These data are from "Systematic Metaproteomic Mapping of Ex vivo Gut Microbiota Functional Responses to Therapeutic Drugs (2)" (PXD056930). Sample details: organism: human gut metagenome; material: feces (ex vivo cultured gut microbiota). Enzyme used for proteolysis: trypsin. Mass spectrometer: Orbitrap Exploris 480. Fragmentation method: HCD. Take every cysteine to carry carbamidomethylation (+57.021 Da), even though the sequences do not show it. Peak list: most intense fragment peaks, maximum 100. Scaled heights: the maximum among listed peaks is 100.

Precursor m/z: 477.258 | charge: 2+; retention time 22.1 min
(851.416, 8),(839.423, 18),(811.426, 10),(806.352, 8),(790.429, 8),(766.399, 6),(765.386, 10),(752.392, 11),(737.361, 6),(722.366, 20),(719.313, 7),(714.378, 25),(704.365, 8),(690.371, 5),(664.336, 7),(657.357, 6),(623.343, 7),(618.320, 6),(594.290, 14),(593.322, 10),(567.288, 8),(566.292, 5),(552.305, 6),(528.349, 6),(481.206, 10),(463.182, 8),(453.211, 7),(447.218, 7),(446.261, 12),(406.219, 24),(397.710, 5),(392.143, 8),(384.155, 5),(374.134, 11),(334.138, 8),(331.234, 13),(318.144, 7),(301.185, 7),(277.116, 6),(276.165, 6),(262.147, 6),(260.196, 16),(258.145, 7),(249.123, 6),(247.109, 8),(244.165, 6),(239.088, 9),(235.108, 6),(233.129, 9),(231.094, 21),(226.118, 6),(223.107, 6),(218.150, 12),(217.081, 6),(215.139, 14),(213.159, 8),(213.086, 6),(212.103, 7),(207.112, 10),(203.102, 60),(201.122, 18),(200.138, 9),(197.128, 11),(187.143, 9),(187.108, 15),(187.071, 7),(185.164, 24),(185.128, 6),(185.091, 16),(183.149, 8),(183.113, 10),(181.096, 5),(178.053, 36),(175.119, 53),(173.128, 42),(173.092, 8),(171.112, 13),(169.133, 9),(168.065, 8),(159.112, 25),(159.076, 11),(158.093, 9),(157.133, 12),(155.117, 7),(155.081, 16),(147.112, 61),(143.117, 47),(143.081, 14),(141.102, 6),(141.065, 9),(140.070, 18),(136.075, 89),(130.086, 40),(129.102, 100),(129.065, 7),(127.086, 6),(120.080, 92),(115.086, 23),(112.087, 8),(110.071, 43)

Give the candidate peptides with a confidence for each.
AAPGYYLAK
Reliability: 99%

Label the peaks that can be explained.
* 129.102 = y1-H2O
* 136.075 = immonium Y
* 147.112 = y1
* 130.086 = y1-NH3
* 714.378 = y6
* 406.219 = y7++
* 115.086 = a2
* 201.122 = y2-NH3
* 143.081 = b2
* 594.290 = PGYYL internal
* 331.234 = y3
* 218.150 = y2
* 811.426 = y7
* 481.206 = PGYY internal
* 200.138 = y2-H2O
* 318.144 = PGY internal
* 226.118 = APG internal
* 657.357 = y5
* 397.710 = y7-NH3++
* 384.155 = GYY internal

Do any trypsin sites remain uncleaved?
Missed cleavages: none.

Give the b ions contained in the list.
b2.

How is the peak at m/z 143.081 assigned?
m/z 143.081: b2, the first 2 residues (AA), charge 1+.

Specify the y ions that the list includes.
y1, y2, y3, y5, y6 and y7.